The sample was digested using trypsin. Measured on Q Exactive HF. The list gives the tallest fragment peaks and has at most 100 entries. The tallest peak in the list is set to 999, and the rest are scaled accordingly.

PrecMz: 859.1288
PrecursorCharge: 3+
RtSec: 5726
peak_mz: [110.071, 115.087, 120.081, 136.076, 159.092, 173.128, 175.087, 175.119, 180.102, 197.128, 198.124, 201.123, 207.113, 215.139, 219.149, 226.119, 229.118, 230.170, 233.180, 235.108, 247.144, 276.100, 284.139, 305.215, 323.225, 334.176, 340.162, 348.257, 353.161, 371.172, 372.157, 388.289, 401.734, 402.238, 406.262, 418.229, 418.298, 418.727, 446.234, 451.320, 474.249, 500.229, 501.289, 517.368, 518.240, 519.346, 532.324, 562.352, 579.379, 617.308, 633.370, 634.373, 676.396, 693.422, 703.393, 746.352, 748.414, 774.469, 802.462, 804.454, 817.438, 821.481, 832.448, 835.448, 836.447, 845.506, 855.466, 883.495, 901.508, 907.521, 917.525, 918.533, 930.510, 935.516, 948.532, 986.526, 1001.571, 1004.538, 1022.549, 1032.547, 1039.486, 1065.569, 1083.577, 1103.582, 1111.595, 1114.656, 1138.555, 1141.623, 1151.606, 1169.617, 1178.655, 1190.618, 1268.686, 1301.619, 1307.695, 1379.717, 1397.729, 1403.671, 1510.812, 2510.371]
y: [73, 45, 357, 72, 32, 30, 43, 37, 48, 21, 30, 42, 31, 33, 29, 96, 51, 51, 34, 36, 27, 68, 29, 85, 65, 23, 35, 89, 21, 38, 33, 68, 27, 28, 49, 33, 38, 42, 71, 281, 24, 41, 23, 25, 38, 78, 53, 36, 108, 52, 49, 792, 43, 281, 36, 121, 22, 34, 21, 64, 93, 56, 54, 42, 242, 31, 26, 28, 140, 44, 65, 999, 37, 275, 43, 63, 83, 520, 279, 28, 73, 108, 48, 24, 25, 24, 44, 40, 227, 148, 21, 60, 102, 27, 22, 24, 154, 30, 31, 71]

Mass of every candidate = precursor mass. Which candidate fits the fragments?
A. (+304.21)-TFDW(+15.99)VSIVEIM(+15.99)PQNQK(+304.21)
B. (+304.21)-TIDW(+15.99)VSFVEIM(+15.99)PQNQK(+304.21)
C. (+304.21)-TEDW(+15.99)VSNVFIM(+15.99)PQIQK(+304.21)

Option B, (+304.21)-TIDW(+15.99)VSFVEIM(+15.99)PQNQK(+304.21).

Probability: 0.90
Annotated peaks:
918.533 y5
634.373 b3
1004.538 b6-H2O
120.081 immonium F
693.422 y3
451.320 y1
1022.549 b6
935.516 b5
836.447 b4
1151.606 b7-H2O
1397.729 b9
1169.617 b7
901.508 y5-NH3
579.379 y2
1065.569 y6
1268.686 b8
226.119 internal PQ
305.215 intact tag
1001.571 y6-CH4SO
519.346 b2
804.454 y4-NH3
821.481 y4
229.118 internal ID
406.262 b1
907.521 a5
676.396 y3-NH3
201.123 internal ID-CO
1141.623 a7
562.352 y2-NH3
235.108 internal SF
340.162 internal PQN
159.092 immonium W
207.113 internal SF-CO
1510.812 b10
198.124 internal PQ-CO
219.149 internal FV-CO
247.144 internal FV
1379.717 b9-H2O
1114.656 y7-CH4SO
334.176 internal VSF
1307.695 y8
1178.655 y7